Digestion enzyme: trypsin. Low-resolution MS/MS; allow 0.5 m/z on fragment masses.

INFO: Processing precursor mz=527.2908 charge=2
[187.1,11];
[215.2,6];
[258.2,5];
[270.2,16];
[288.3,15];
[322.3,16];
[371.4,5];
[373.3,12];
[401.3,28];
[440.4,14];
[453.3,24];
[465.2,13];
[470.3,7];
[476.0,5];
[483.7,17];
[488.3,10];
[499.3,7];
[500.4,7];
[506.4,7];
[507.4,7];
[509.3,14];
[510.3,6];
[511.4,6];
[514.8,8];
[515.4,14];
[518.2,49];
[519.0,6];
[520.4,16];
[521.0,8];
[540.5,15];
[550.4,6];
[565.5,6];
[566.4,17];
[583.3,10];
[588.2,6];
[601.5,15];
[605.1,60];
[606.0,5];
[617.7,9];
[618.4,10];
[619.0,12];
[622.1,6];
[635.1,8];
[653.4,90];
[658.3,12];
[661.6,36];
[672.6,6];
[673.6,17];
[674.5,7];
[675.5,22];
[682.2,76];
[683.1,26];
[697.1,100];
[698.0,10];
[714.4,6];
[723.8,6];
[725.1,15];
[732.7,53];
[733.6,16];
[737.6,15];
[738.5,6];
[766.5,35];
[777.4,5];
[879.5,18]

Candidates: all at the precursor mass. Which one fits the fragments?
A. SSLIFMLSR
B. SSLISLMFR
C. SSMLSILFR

SSLISLMFR (B).

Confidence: confident
Labelled peaks:
m/z 270.2: b3-H2O
m/z 288.3: b3
m/z 322.3: y2
m/z 373.3: a4
m/z 401.3: b4
m/z 440.4: y7++
m/z 453.3: y3
m/z 470.3: b5-H2O
m/z 488.3: b5
m/z 518.2: parent-H2O++
m/z 566.4: y4
m/z 583.3: b6-H2O
m/z 601.5: b6
m/z 653.4: y5
m/z 714.4: b7-H2O
m/z 732.7: b7
m/z 733.6: b7 iso1
m/z 766.5: y6
m/z 879.5: b8 or y7